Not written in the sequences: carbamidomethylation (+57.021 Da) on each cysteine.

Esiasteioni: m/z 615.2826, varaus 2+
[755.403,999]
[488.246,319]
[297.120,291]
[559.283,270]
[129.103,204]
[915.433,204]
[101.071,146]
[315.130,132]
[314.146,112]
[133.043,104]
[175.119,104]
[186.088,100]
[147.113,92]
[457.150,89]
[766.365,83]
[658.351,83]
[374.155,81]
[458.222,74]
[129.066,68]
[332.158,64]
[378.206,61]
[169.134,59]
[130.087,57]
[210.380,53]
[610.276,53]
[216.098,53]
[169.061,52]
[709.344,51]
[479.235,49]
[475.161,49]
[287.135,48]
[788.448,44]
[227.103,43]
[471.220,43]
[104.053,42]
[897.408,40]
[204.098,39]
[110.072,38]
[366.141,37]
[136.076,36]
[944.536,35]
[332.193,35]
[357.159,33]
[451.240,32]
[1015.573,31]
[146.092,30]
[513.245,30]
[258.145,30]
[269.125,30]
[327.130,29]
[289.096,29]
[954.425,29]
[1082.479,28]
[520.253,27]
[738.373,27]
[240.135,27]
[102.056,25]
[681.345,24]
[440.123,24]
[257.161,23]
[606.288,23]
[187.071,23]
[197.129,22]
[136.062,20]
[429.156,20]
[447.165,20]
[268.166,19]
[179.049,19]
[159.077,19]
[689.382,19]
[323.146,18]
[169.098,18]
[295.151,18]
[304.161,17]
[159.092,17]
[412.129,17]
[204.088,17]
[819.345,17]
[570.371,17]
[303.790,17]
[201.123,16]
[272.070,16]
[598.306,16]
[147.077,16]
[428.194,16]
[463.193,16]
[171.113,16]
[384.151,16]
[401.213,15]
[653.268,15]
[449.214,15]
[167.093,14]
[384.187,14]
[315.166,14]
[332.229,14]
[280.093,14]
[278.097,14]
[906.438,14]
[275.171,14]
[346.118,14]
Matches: {"EGQCPVAPSER": "high"}
Formula: C49H80N16O19S | Explained intensity: 62% | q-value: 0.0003 | Neutral mass: 1228.551 Da | Cleavage: one end was not made by the enzyme | Residues the ladder does not order: E1-G2, P8-S9
Annotated peaks: 101.071 = Imm-Q; 102.056 = a1; 133.043 = Imm-C(cam); 159.077 = a2; 169.061 = b2-H2O; 169.098 = int(AP); 169.134 = int(PV-CO); 171.113 = int(VA); 175.119 = y1; 186.088 = int(GQ); 187.071 = b2; 197.129 = int(PV); 268.166 = int(PVA); 287.135 = a3; 289.096 = int(QC); 297.120 = b3-H2O; 304.161 = y2; 315.130 = b3; 346.118 = int(GQC); 357.159 = int(CPV); 378.206 = y7++; 428.194 = int(CPVA); 447.165 = a4; 449.214 = y8-H2O++; 457.150 = b4-H2O; 458.222 = y8++; 471.220 = y4-NH3; 475.161 = b4; 488.246 = y4; 513.245 = y9-H2O++; 559.283 = y5; 653.268 = b6-H2O; 658.351 = y6; 738.373 = y7-NH3; 755.403 = y7; 915.433 = y8

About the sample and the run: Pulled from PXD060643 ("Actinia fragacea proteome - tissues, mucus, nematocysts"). The sample comes from Actinia fragacea. Proteome survey of the sea anemone Actinia fragacea, comparing the venomous nematocyst extract with four tissues (acrorhagi, tentacles, mesenteric filaments, column) and mucus secretion. Nematocysts were isolated from pooled tentacles of specimen batches, and tissues and mucus were dissected from three specimens, to catalogue toxins, antimicrobial peptides and other bioactive proteins. Sample details: extract: SDT buffer protein extract, trypsin digest. Proteolysis: trypsin. Fragmentation by HCD; spectra measured on Q Exactive HF.